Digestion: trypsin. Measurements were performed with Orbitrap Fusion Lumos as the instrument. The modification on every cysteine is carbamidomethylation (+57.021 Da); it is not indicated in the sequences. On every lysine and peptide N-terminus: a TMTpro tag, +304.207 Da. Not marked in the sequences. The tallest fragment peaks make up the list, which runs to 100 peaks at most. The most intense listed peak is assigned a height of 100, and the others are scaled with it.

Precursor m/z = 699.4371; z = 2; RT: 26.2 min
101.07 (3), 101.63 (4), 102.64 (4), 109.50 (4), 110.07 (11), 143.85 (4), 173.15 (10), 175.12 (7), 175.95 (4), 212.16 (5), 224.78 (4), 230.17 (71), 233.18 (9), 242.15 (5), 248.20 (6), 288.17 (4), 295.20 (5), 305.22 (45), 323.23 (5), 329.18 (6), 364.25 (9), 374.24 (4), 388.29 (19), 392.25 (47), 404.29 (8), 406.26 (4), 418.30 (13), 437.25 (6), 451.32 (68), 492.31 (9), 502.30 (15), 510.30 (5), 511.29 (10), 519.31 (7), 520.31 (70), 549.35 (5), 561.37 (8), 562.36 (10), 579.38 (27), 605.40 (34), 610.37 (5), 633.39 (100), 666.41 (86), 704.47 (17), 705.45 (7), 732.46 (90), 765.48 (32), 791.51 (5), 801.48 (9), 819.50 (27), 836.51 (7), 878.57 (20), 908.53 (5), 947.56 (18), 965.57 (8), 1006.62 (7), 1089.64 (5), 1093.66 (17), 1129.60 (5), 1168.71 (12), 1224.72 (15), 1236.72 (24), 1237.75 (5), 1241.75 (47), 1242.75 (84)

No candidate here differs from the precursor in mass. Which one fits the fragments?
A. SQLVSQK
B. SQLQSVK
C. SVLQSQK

A
b and y ions matched in the spectrum: 12 for A, 8 for B and 8 for C.

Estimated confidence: 99%
Interpreted peaks: immonium Q at 101.07; internal QL at 242.15; intact tag at 305.22; a1 at 364.25; y4-18^2 at 374.24; b1 at 392.25; y1 at 451.32; a2 at 492.31; b2-18 at 502.30; b2 at 520.31; y2-18 at 561.37; y2-17 at 562.36; y2 at 579.38; a3 at 605.40; b3 at 633.39; y3 at 666.41; a4 at 704.47; b4 at 732.46; y4 at 765.48; b5-18 at 801.48; b5 at 819.50; y5 at 878.57; b6 at 947.56; y6 at 1006.62